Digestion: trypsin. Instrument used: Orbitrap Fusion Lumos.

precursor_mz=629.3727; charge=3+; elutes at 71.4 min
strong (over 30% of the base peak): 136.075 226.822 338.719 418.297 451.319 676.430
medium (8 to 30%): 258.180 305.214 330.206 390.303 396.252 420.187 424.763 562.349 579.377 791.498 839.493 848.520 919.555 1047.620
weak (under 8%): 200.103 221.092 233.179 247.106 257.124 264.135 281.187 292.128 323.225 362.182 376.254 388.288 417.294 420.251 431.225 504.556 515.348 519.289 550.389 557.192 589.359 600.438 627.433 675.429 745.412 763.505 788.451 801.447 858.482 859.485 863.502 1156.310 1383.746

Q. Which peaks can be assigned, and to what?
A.
136.075	Imm-Y
200.103	AQ internal
221.092	YG internal
257.124	GAQ internal
264.135	QY-CO internal
292.128	QY internal
305.214	whole tag
330.206	y3-NH3++
338.719	y3++
390.303	a1
418.297	b1
420.187	YGAQ internal
420.251	y4++
431.225	PLYG internal
451.319	y1
515.348	b2
562.349	y2-NH3
579.377	y2
600.438	a3
676.430	y3
763.505	a4
791.498	b4
839.493	y4
848.520	b5
919.555	b6
1047.620	b7

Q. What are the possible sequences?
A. [TMTpro]-IPLYGAQYPQK[TMTpro]
Conf.: 99%

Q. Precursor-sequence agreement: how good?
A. +0.2 ppm, based on a calculated m/z of 629.3726.

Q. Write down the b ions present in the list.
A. b1, b2, b4, b5, b6 and b7.

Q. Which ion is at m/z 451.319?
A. The identity of the m/z 451.319 peak is y1: the last residue (K), charge 1+.

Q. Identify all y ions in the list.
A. y1, y2, y3 and y4.